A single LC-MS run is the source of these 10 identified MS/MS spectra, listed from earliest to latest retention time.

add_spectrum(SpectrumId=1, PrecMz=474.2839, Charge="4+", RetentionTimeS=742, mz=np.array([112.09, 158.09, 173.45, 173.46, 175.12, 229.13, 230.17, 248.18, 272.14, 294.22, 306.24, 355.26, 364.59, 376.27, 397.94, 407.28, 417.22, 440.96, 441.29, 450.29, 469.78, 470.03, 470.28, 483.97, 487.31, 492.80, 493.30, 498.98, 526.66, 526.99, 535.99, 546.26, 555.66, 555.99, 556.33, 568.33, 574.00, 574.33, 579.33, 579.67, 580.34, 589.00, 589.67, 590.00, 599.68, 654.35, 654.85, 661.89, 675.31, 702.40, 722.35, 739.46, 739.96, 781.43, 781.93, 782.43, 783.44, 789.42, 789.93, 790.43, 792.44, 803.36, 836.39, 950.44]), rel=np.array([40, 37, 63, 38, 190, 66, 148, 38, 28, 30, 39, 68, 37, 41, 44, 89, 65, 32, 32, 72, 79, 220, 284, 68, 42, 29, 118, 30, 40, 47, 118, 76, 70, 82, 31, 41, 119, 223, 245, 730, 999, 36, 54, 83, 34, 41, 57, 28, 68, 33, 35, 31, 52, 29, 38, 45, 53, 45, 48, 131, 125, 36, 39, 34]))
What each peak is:
175.12	y1
417.22	y3
546.26	y4
675.31	y5
803.36	y6
950.44	y7
654.35	y8++
294.22	b1++
364.59	b3+++
407.28	b4+++
450.29	b5+++
739.46	b6++
493.30	b6+++
535.99	b7+++
574.00	b8+++
158.09	y1-NH3
272.14	y2-NH3
469.78	prec-H2O++++
470.03	prec-NH3++++
112.09	R-NH3 immonium
230.17	cleaved tag
470.28	prec-NH3++++ iso1
574.33	b8+++ iso1
654.85	y8++ iso1
739.96	b6++ iso1
Best match: [TMT6plex]-K[TMT6plex]K[TMT6plex]FQEEQNR (prob. 99%)
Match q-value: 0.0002
Protein: RIB43A-like with coiled-coils protein 2 (RIBC2, Q9H4K1)
Taxon: Homo sapiens

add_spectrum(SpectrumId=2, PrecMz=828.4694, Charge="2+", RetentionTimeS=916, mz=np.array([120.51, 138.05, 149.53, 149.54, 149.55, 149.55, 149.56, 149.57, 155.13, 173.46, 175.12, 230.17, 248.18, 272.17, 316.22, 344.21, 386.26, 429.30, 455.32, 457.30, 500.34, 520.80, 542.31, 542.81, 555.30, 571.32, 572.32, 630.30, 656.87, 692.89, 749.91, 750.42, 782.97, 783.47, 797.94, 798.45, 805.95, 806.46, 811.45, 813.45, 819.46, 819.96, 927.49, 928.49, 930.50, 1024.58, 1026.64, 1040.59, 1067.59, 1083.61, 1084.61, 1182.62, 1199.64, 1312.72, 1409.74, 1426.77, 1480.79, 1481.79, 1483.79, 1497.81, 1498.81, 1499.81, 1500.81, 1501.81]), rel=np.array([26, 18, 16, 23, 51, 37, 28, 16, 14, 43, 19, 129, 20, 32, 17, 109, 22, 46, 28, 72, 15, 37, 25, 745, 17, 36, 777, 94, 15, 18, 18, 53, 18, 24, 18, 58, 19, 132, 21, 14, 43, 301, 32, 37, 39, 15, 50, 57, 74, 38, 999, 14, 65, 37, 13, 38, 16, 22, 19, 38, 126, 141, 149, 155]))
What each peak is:
175.12	y1
272.17	y2
630.30	y5
1084.61	y7
542.81	y7++
1199.64	y8
1312.72	y9
656.87	y9++
344.21	b1
457.30	b2
572.32	b3
1026.64	b5
692.89	b8++
1067.59	y7-NH3
1182.62	y8-NH3
555.30	b3-NH3
316.22	a1
429.30	a2
819.46	prec-H2O++
819.96	prec-NH3++
455.32	internal-PK[TMT6plex]
813.45	internal-PK[TMT6plex]PC[Carbamidomethyl]T
230.17	cleaved tag
Best match: [TMT6plex]-NIDPK[TMT6plex]PC[Carbamidomethyl]TPR (prob. 99%)
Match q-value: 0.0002
Protein: DAZ-associated protein 1 (DAZAP1, Q96EP5)
Taxon: Homo sapiens

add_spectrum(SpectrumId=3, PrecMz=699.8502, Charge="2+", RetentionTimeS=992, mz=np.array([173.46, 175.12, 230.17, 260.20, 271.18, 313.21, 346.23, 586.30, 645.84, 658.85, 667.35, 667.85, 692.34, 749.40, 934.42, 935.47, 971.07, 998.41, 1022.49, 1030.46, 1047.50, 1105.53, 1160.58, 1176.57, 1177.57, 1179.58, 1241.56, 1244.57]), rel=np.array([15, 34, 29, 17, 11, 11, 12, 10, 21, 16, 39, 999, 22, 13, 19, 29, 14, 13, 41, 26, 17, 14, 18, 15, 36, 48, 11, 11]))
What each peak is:
175.12	y1
749.40	y6
935.47	y8
1022.49	y9
998.41	b7
271.18	y2-NH3
586.30	b4-CH4SO
934.42	b7-CH4SO
1047.50	b8-CH4SO
1160.58	b9-CH4SO
667.85	prec-CH4SO++
230.17	cleaved tag
Best match: [TMT6plex]-M[Oxidation]SGETSC[Carbamidomethyl]ILR (prob. 90%)
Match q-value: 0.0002
Protein: Solute carrier organic anion transporter family member 6A1 (SLCO6A1, Q86UG4)
Taxon: Homo sapiens

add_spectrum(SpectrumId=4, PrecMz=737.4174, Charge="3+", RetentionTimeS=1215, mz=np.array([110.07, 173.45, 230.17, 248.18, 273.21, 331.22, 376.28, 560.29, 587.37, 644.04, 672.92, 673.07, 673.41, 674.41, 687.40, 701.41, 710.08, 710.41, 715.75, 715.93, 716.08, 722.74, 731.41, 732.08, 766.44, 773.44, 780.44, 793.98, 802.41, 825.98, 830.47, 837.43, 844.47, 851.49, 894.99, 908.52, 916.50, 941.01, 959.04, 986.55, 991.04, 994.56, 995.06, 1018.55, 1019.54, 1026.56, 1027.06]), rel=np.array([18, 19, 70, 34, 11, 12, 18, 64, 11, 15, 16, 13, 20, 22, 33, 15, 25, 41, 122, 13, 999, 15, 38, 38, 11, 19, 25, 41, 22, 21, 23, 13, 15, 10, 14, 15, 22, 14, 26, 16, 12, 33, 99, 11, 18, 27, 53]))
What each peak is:
376.28	y1
837.43	y5
825.98	y10++
331.22	b1
560.29	b3
802.41	b5
687.40	b8++
715.93	b9++
780.44	b10++
844.47	b11++
587.37	y3-CH4SO
773.44	y5-CH4SO
793.98	y10-CH4SO++
716.08	prec-CH4SO+++
731.41	prec-H2O+++
230.17	cleaved tag
Best match: [TMT6plex]-TNDIETLK[TMT6plex]GEQM[Oxidation]K[TMT6plex] (prob. 90%)
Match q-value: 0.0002
Protein: Cilia- and flagella-associated protein 57 (CFAP57, Q96MR6)
Taxon: Homo sapiens

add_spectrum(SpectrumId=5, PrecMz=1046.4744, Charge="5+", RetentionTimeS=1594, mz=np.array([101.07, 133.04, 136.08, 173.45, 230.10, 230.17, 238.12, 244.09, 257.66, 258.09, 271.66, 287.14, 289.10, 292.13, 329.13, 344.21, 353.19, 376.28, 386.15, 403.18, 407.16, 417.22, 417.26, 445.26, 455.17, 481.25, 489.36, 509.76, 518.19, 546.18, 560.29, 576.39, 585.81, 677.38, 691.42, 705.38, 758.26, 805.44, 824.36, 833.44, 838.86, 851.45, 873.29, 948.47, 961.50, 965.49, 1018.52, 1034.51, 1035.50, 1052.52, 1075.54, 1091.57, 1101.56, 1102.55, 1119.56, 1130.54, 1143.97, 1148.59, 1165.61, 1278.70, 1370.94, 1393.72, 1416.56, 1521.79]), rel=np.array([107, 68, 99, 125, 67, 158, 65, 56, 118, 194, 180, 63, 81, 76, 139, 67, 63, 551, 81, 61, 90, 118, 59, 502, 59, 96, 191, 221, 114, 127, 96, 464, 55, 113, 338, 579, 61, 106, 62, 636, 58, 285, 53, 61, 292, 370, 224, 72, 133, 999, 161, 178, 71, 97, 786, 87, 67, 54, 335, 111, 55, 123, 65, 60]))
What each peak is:
376.28	y1
489.36	y2
576.39	y3
691.42	y4
851.45	y5
965.49	y6
1052.52	y7
1165.61	y8
1278.70	y9
1393.72	y10
1521.79	y11
344.21	b1
445.26	b2
705.38	b4
833.44	b5
961.50	b6
1018.52	b7
1119.56	b8
417.22	y5-H2O++
948.47	y6-NH3
1034.51	y7-H2O
1035.50	y7-NH3
1148.59	y8-NH3
1101.56	b8-H2O
1102.55	b8-NH3
417.26	a2
677.38	a4
805.44	a5
1091.57	a8
230.10	internal-PC[Carbamidomethyl]-CO
244.09	internal-QD
258.09	internal-PC[Carbamidomethyl]
287.14	internal-QGT
289.10	internal-C[Carbamidomethyl]Q
292.13	internal-YQ
329.13	internal-PC[Carbamidomethyl]A
386.15	internal-PC[Carbamidomethyl]AG
407.16	internal-YQD
546.18	internal-PC[Carbamidomethyl]AGC[Carbamidomethyl]
101.07	Q immonium
133.04	C(cam) immonium
136.08	Y immonium
230.17	cleaved tag
Best match: [TMT6plex]-NTPYQQGTPC[Carbamidomethyl]AGC[Carbamidomethyl]PDDC[Carbamidomethyl]DK[TMT6plex]GLC[Carbamidomethyl]TNSC[Carbamidomethyl]QYQDLLSNC[Carbamidomethyl]DSLK[TMT6plex] (prob. 90%)
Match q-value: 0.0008
Protein: Cysteine-rich secretory protein 2 (CRISP2, P16562)
Taxon: Homo sapiens

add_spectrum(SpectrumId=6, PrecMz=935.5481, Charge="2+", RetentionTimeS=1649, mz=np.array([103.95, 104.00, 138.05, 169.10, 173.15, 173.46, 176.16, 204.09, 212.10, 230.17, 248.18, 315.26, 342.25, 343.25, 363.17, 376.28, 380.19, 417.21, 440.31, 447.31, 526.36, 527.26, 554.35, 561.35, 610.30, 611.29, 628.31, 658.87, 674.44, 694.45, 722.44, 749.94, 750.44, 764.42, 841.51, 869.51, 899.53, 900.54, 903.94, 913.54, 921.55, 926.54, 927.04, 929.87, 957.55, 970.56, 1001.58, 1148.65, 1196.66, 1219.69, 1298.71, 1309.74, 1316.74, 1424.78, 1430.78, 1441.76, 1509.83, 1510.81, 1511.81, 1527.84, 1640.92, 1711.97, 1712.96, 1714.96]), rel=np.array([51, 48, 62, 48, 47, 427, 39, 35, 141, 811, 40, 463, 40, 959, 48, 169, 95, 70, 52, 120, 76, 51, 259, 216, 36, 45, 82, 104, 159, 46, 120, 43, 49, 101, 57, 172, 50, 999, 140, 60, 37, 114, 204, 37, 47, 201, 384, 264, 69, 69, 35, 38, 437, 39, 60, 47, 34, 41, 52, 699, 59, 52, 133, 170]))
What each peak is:
376.28	y1
447.31	y2
561.35	y3
674.44	y4
900.54	y6
1001.58	y7
1148.65	y8
1219.69	y9
1316.74	y10
658.87	y10++
1430.78	y11
1527.84	y12
764.42	y12++
343.25	b1
440.31	b2
554.35	b3
722.44	b5
869.51	b6
970.56	b7
1196.66	b9
1309.74	b10
1509.83	y12-H2O
1510.81	y12-NH3
315.26	a1
526.36	a3
694.45	a5
841.51	a6
926.54	prec-H2O++
927.04	prec-NH3++
169.10	internal-PA
212.10	internal-PN
380.19	internal-PNPA
417.21	internal-PAFT
527.26	internal-PNPAF
628.31	internal-PNPAFT
230.17	cleaved tag
1511.81	y12-NH3 iso1
Best match: [TMT6plex]-LPNPAFTPEINAK[TMT6plex] (prob. 99%)
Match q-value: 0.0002
Protein: Dynein axonemal heavy chain 8 (DNAH8, Q96JB1)
Taxon: Homo sapiens

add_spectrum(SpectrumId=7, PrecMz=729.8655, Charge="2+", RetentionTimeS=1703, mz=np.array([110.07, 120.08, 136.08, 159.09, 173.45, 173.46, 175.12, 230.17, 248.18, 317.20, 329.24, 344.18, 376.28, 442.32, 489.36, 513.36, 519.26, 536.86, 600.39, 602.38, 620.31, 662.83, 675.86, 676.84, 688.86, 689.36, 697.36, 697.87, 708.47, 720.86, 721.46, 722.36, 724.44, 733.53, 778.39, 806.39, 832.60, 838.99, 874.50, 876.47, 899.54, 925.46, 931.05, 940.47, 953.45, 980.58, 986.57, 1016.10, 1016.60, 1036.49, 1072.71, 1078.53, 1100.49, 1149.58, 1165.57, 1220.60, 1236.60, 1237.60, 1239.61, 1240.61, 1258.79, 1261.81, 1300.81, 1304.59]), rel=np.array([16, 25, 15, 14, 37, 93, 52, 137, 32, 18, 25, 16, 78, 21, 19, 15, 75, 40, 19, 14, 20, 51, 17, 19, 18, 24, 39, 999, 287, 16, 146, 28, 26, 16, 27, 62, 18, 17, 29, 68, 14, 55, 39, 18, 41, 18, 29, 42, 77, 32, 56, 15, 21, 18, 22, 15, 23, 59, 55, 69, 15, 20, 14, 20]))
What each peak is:
175.12	y1
940.47	y7
317.20	b1
519.26	b3
620.31	b4
806.39	b5
953.45	b6
1100.49	b7
876.47	y7-CH4SO
1078.53	y9-CH4SO
1036.49	b7-CH4SO
1149.58	b8-CH4SO
778.39	a5
925.46	a6
697.87	prec-CH4SO++
720.86	prec-H2O++
120.08	F immonium
159.09	W immonium
230.17	cleaved tag
Best match: [TMT6plex]-SSDTWFM[Oxidation]LAR (prob. 90%)
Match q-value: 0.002
Protein: Sodium/potassium-transporting ATPase subunit alpha-4 (ATP1A4, Q13733)
Taxon: Homo sapiens
Probably mixed in: [TMT6plex]-VIASELGSMPELK[TMT6plex]K[TMT6plex], 3+, precursor 730.44. Ions: y1 376.28, b2 442.32, b3 513.36, b4 600.39, y2 733.53, b7 899.54, b8 986.57, y5 1072.71

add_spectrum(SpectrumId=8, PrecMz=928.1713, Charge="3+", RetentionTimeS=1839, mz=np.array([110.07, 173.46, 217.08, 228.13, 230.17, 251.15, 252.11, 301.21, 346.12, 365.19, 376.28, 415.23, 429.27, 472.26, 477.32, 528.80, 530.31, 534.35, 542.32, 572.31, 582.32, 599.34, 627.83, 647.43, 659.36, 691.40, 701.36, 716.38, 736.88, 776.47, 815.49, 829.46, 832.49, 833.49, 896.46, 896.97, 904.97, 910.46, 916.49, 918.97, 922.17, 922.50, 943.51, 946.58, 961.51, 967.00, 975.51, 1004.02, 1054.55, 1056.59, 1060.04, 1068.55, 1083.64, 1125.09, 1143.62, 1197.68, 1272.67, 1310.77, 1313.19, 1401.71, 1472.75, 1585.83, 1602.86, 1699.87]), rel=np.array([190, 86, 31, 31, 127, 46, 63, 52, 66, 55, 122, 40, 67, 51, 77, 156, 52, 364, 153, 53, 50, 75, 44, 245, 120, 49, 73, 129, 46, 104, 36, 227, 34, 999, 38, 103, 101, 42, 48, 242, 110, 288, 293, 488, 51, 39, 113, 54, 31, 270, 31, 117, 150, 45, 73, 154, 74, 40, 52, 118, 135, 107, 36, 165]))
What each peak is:
376.28	y1
477.32	y2
534.35	y3
647.43	y4
776.47	y5
833.49	y6
946.58	y7
1083.64	y8
542.32	y8++
1197.68	y9
599.34	y9++
1310.77	y10
691.40	y11++
301.21	b1
429.27	b2
530.31	b3
659.36	b4
716.38	b5
829.46	b6
943.51	b7
1056.59	b8
1143.62	b9
1272.67	b10
1401.71	b11
1472.75	b12
1585.83	b13
1699.87	b14
918.97	b15++
975.51	b16++
1004.02	b17++
1068.55	b18++
1125.09	b19++
815.49	y6-H2O
910.46	b15-NH3++
967.00	b16-NH3++
1060.04	b18-NH3++
922.17	prec-H2O+++
922.50	prec-NH3+++
217.08	internal-SE
228.13	internal-IN
251.15	internal-HL
252.11	internal-NH
346.12	internal-SEE
365.19	internal-LNH
110.07	H immonium
230.17	cleaved tag
Best match: [TMT6plex]-AQTEGINISEEALNHLGEIGTK[TMT6plex] (prob. 99%)
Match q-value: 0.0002
Protein: RuvB-like 1 (RUVBL1, Q9Y265)
Taxon: Homo sapiens

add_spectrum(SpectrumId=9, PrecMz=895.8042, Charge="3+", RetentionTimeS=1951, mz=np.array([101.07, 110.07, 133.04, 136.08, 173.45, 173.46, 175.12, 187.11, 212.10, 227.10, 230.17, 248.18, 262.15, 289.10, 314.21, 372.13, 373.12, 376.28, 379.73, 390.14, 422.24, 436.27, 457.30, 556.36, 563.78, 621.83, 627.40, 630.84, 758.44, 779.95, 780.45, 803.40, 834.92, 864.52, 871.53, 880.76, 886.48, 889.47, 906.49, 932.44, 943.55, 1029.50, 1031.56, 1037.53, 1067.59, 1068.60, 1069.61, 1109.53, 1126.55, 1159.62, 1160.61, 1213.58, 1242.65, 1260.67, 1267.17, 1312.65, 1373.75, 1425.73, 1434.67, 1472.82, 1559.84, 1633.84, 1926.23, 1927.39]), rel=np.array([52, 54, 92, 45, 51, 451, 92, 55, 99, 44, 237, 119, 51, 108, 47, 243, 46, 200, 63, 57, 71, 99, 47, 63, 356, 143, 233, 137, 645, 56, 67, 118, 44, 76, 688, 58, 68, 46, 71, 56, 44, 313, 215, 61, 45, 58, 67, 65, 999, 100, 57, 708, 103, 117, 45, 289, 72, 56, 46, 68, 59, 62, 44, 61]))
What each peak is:
175.12	y1
262.15	y2
803.40	y7
932.44	y8
1029.50	y9
1126.55	y10
563.78	y10++
1213.58	y11
1312.65	y12
1425.73	y13
457.30	b2
556.36	b3
627.40	b4
758.44	b5
871.53	b6
1031.56	b7
1159.62	b8
1260.67	b9
1373.75	b10
1472.82	b11
1559.84	b12
1109.53	y10-NH3
1242.65	b9-H2O
187.11	internal-VS
227.10	internal-PE
289.10	internal-C[Carbamidomethyl]Q
314.21	internal-TLV
372.13	internal-C[Carbamidomethyl]QT-H2O
390.14	internal-C[Carbamidomethyl]QT
101.07	Q immonium
133.04	C(cam) immonium
230.17	cleaved tag
Best match: [TMT6plex]-INVAMIC[Carbamidomethyl]QTLVSPPEGNQEISR (prob. 99%)
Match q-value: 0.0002
Protein: Ceramide transfer protein (CERT1, Q9Y5P4)
Taxon: Homo sapiens

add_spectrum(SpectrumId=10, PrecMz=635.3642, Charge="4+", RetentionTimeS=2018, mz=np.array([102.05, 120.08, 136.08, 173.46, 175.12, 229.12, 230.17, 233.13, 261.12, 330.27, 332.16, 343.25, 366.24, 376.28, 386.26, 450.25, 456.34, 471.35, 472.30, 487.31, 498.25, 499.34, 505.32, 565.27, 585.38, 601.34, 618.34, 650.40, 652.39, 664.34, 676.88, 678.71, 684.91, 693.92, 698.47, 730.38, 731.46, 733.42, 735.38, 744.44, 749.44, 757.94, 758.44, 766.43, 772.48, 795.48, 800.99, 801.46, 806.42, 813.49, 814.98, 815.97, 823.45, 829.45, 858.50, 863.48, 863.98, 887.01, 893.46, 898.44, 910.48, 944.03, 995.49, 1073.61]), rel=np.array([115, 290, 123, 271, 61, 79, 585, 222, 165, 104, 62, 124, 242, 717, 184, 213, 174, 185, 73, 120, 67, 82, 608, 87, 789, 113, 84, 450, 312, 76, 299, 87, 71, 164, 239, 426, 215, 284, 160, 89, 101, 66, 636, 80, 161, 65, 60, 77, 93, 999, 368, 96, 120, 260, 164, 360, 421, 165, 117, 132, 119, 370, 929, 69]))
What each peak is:
376.28	y1
505.32	y2
652.39	y3
766.43	y4
823.45	y5
910.48	y6
472.30	b2
601.34	b3
730.38	b4
829.45	b5
650.40	b7++
693.92	b8++
758.44	b9++
814.98	b10++
858.50	b11++
887.01	b12++
944.03	b13++
487.31	y2-H2O
806.42	y5-NH3
893.46	y6-NH3
684.91	b8-H2O++
749.44	b9-H2O++
229.12	internal-EV
471.35	internal-LK[TMT6plex]
102.05	E immonium
120.08	F immonium
230.17	cleaved tag
Best match: [TMT6plex]-ELEEVLK[TMT6plex]SELSGNFEK[TMT6plex] (prob. 95%)
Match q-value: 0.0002
Protein: Annexin A13 (ANXA13, P27216)
Taxon: Homo sapiens
Probably mixed in: [TMT6plex]-LLEIDPYLK[TMT6plex]PYAVDFQR, 4+, precursor 635.36. Ions: y1 175.12, y3 450.25, b2 456.34, y4 565.27, b3 585.38, y5 664.34, b4 698.47, y6 735.38, b5 813.49, y7 898.44, y8 995.49, b7 1073.61

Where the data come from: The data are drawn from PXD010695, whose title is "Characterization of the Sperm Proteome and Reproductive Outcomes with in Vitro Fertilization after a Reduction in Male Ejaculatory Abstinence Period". The sample is from Homo sapiens. The study asks why semen from a short ejaculatory abstinence gives better sperm quality and IVF outcomes. Normal men gave a semen sample after 3–7 days of abstinence and a second one after 1–3 hours, and sperm proteomes and protein lysine modifications were compared between the two abstinence periods. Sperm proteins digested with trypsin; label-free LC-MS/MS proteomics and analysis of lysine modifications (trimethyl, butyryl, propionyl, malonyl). The sample: material: sperm from semen; clinical group: normal. Digestion: trypsin. Data were collected with HCD fragmentation on Orbitrap Fusion.